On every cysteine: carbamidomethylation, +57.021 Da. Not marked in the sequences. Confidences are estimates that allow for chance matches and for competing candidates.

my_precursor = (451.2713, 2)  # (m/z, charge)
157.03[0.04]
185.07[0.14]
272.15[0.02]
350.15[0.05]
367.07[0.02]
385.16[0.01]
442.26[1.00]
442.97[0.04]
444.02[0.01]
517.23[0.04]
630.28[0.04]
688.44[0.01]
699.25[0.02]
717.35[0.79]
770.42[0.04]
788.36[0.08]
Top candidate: IASLDALAK
Certainty: very high
Other candidates: none
PTMs: none | Elemental formula: C40H72N10O13 | Calculated monoisotopic mass: 900.5280 Da | Bonds covered: 4 of 8 | Species: Oryza sativa | Precursor neutral mass: 900.528 Da | Order taken from the database: D5-K9
Ion assignments: y(5) at 517.23; y(6) at 630.28; y(7) at 717.35; y(8) at 788.36; b(2) at 185.07; b(3) at 272.15; y(7)-18^2 at 350.15; y(8)-18 at 770.42; a(2) at 157.03; p-18^2 at 442.26; p-17^2 at 442.97

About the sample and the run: Origin (species): Oryza sativa. Proteolytic enzyme: trypsin. Note that the instrument was LTQ Orbitrap. Expect fragment mass errors of up to 0.5 m/z.